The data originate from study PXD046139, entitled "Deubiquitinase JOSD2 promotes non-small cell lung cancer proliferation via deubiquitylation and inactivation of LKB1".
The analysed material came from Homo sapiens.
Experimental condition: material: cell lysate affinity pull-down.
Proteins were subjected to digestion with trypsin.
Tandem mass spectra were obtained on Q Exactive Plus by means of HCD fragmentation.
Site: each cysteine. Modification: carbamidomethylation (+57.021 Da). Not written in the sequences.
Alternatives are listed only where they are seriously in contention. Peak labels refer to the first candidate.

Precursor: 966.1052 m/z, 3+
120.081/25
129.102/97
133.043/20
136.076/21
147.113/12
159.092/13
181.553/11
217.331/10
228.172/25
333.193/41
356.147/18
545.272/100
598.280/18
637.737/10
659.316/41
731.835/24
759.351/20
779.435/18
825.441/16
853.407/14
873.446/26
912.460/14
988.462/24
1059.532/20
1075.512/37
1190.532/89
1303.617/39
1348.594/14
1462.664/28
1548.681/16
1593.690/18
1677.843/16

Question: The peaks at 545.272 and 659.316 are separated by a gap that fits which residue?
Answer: That is a gap of 114.044, so it matches asparagine (N) (residue mass 114.043).

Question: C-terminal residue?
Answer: Lysine, K.

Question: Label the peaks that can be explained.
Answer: 147.113 [y1], 333.193 [y2], 545.272 [y4], 659.316 [y5], 873.446 [y7], 988.462 [y8], 1075.512 [y9], 1190.532 [y10], 1303.617 [y11], 1548.681 [y14], 228.172 [b2], 825.441 [b7], 912.460 [b8], 1059.532 [b9], 1348.594 [b11], 1462.664 [b13], 731.835 [b13^2+], 1593.690 [b14], 129.102 [y1-18], 356.147 [int. PEE], 120.081 [immonium F], 133.043 [immonium C(cam)], 159.092 [immonium W]

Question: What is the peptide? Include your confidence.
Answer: VKPEELESFCEGGMLDSDTLNPDWK
Confidence: near certain, 99%

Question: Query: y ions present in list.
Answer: y1, y2, y4, y5, y7, y8, y9, y10, y11 and y14.

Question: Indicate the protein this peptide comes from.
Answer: SR-related and CTD-associated factor 4 (SCAF4, O95104), residues 607 to 631.